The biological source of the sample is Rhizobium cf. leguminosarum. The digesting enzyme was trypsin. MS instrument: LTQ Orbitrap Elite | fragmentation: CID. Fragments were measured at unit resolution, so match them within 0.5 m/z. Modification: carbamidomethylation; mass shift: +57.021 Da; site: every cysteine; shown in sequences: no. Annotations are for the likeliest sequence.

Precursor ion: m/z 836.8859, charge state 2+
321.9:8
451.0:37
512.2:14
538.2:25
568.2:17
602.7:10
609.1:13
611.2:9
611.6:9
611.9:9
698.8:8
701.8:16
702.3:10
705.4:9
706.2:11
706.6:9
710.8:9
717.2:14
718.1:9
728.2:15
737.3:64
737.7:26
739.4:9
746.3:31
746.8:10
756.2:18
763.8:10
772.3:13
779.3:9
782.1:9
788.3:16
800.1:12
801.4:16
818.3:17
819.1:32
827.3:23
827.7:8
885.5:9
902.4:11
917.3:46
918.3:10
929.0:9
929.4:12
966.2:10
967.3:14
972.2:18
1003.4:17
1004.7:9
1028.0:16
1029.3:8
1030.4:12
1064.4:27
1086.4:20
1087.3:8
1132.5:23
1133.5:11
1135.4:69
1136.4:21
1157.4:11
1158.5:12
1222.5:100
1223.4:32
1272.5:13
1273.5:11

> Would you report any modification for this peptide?
Modifications to report: none.

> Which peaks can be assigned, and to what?
y4 451.0, y5 538.2, y6 609.1, b6 717.2, b14(2+) 746.3, y7 756.2, b7 788.3, precursor-H2O(2+) 827.7, b8 917.3, b8 13C 918.3, b9 1064.4, b10 1135.4, b10 13C 1136.4, b11 1222.5, b11 13C 1223.4

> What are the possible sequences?
RIDTCAAEFASPTAY 99%

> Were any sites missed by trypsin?
Missed sites: 1, after R1.